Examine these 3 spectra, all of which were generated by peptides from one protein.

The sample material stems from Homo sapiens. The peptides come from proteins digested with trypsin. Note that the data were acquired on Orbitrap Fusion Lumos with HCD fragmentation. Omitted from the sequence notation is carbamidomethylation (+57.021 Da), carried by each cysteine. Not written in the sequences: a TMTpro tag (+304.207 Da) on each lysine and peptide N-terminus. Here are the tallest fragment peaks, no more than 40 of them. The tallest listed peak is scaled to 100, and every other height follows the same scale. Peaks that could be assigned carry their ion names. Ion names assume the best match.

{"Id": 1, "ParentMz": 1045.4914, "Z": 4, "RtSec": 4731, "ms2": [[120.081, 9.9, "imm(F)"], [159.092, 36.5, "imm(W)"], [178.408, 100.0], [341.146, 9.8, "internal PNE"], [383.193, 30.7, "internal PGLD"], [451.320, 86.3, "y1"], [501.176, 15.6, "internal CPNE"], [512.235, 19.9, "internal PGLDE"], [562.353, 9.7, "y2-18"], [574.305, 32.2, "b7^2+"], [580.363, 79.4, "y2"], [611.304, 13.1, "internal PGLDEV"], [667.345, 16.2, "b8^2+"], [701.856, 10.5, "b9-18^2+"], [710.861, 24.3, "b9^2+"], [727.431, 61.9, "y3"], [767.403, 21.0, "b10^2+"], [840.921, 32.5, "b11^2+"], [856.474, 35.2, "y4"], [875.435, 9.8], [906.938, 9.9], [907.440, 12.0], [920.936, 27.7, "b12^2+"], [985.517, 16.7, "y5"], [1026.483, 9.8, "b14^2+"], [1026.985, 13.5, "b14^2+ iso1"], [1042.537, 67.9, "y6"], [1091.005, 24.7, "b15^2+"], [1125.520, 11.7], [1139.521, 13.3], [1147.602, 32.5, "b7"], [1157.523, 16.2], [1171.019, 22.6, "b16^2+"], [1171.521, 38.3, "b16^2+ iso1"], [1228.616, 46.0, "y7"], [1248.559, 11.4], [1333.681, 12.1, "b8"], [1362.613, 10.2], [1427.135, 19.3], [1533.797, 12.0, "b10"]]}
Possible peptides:
1. RVETNQDWSLM(ox)CPNECPGLDEVWGEEFEK (almost certain)

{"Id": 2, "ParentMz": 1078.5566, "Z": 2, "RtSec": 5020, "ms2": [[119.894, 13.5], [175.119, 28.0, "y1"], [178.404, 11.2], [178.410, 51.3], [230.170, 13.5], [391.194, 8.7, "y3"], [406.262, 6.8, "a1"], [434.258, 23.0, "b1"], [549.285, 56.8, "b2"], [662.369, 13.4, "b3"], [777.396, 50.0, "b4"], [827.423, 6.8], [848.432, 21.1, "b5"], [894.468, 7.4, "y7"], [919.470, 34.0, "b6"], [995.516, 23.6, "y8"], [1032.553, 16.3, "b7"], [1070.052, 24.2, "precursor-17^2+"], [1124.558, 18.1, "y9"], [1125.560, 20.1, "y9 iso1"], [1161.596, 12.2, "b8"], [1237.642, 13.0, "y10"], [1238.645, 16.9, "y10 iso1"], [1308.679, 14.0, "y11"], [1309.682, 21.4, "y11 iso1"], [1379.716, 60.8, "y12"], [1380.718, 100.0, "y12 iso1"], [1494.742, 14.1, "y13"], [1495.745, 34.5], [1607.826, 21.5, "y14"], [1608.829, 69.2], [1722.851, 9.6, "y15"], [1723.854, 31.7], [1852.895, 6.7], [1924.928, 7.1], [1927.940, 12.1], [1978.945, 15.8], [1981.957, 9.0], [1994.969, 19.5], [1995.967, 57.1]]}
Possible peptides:
1. EDIDAAIETYNLLSER (almost certain)

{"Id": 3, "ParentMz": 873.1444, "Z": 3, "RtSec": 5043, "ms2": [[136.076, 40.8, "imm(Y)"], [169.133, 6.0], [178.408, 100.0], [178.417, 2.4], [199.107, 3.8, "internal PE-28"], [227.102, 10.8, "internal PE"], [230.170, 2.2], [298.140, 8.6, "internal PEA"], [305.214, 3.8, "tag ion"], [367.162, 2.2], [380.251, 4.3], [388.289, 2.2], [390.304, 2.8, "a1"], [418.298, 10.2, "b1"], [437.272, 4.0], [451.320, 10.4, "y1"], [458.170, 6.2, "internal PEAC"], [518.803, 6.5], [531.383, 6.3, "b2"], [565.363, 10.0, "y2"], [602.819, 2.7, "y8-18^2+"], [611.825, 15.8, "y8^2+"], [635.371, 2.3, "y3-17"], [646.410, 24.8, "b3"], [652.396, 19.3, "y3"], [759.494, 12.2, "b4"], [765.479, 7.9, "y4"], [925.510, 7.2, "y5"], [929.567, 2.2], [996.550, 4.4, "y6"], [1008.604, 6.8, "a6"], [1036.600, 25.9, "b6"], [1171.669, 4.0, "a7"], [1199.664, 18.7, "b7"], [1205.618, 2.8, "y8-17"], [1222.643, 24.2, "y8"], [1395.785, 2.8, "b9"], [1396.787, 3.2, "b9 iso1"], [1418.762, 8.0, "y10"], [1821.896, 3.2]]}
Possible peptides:
1. IIDINYYPVPEACLSNK (almost certain)

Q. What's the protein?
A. Ribonucleoside-diphosphate reductase large subunit (RRM1, P23921).

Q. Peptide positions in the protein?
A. EDIDAAIETYNLLSER (181-196), RVETNQDWSLMCPNECPGLDEVWGEEFEK (341-369), IIDINYYPVPEACLSNK (480-496).

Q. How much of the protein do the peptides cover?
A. 62 of 792 amino acid residues (8%).